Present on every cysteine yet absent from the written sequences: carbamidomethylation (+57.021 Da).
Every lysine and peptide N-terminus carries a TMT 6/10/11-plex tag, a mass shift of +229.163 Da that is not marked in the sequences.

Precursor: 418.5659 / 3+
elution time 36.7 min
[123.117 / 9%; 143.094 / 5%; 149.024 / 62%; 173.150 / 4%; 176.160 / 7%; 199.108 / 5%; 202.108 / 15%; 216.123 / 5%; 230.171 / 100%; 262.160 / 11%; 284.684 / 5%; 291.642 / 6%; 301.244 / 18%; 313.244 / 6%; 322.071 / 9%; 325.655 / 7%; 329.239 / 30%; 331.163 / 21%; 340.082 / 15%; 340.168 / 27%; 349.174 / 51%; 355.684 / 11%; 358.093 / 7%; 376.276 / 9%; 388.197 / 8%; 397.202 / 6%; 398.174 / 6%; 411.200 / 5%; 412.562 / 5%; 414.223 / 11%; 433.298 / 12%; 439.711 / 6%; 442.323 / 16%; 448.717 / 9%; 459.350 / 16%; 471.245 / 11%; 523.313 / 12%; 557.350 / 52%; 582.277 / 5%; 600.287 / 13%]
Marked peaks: 230.171 = cleaved tag, 291.642 = y3-18(2+), 301.244 = a1, 322.071 = int(PE[Cation:Ca]G), 329.239 = b1, 340.168 = y4-18(2+), 349.174 = y4(2+), 376.276 = y1, 398.174 = y5-17(2+), 412.562 = precursor-18(3+), 433.298 = y2, 442.323 = b2, 557.350 = b3, 582.277 = y3-18, 600.287 = y3
Plausible peptides:
  VLDPEGK and a calcium ion in place of two protons (+37.947 Da), position not fixed by the fragments	0.90
Measured neutral mass: 1252.676 Da

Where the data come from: The origin of the sample is Mus musculus. Recorded for this sample: strain: C57BL/6 background; material: tibialis anterior muscle; health: mixed: healthy and Duchenne muscular dystrophy models; multiplexed genotypes: wild type, mdx, mdx52 (3 mice each); fraction: IEF fraction 41. The proteins were cleaved with trypsin. MS/MS on Q Exactive, fragmentation by HCD.